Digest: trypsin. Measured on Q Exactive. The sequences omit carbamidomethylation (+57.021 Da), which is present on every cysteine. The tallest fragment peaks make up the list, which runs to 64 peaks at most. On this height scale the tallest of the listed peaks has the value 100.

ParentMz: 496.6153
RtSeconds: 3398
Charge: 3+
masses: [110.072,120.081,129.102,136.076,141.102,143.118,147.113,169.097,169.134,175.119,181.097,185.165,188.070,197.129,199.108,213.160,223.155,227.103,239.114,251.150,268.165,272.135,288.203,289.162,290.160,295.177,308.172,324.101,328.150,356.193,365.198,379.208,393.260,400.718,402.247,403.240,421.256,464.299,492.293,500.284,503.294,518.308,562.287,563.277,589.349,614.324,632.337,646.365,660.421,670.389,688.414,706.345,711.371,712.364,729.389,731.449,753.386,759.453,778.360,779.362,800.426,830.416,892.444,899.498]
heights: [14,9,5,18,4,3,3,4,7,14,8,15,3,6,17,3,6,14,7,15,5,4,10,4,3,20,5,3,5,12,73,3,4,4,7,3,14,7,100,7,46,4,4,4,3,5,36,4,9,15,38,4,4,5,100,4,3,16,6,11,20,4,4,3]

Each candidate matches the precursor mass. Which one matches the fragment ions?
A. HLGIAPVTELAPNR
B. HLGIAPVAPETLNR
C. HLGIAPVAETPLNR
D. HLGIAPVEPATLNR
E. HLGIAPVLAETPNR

Choice B (HLGIAPVAPETLNR).

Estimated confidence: almost certain, 99%
Peak identities:
110.072: imm. H
141.102: int. AP-CO
169.097: int. AP
169.134: int. PV-CO
175.119: y1
197.129: int. PV
199.108: int. PE-CO
223.155: a2
227.103: int. PE
251.150: b2
268.165: int. APV
272.135: y2-NH3
289.162: y2
290.160: b3-H2O
295.177: b6^2+
308.172: b3
328.150: int. PET
356.193: y6-H2O^2+
365.198: y6^2+
393.260: a4
400.718: y7^2+
402.247: y3
421.256: b4
464.299: a5
492.293: b5
503.294: y4
589.349: b6
614.324: y5-H2O
632.337: y5
660.421: a7
688.414: b7
712.364: y6-NH3
729.389: y6
759.453: b8
800.426: y7
899.498: y8